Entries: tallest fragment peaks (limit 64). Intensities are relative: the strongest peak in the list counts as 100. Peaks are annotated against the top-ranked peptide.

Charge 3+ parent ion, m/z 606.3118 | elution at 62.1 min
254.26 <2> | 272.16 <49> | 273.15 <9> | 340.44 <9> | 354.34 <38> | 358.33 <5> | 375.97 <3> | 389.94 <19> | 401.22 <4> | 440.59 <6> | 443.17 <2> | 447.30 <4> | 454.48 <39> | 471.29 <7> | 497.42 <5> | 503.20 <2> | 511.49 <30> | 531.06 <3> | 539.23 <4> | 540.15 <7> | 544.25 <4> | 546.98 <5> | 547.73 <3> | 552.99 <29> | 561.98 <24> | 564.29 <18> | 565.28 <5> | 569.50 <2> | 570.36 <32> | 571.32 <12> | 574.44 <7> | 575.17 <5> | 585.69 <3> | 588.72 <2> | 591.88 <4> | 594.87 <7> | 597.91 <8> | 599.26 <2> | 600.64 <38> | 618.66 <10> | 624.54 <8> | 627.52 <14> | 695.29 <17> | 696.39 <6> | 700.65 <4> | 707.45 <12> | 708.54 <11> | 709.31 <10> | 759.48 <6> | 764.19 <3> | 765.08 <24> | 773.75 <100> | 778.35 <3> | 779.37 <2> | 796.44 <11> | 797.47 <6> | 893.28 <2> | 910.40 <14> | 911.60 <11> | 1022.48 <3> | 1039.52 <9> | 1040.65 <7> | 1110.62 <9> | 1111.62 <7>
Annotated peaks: y2-H2O 254.26; y2 272.16; b4^2+ 354.34; b1 358.33; b5^2+ or y6-H2O^2+ 389.94; y3 401.22; b6^2+ 454.48; b2 471.29; b7^2+ 511.49; b8-H2O^2+ 552.99; b8^2+ 561.98; y4 564.29; y4 isotope 565.28; b3 570.36; b3 isotope 571.32; prec-H2O^3+ 600.64; b9^2+ 627.52; y5 695.29; y5 isotope 696.39; b4 707.45; b11^2+ 773.75; y6 796.44; y6 isotope 797.47; y7 910.40; y8-NH3 1022.48; y8 1039.52; y8 isotope 1040.65; y9 1110.62; y9 isotope 1111.62
Candidate: (tmt)-QIVHAENTMYEPR
Confidence in the match: 0.99
Monoisotopic mass: 1815.9141 Da
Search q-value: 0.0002
From protein: Golgin subfamily A member 7/ERF4 domain-containing protein (PAPYR_3104, A0ABQ8USI4)
Residues: 109-121
Species: Paratrimastix pyriformis
Neutral mass: 1815.914 Da
Residues the ladder does not order: P12-R13

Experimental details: Species: Paratrimastix pyriformis. Conditions of this sample: material: cells; tmt channels: differential centrifugation subcellular fractions (LOPIT). Protease for the digest: trypsin. Instrument and fragmentation method: Orbitrap Fusion, CID. Expect fragment mass errors of up to 0.5 m/z.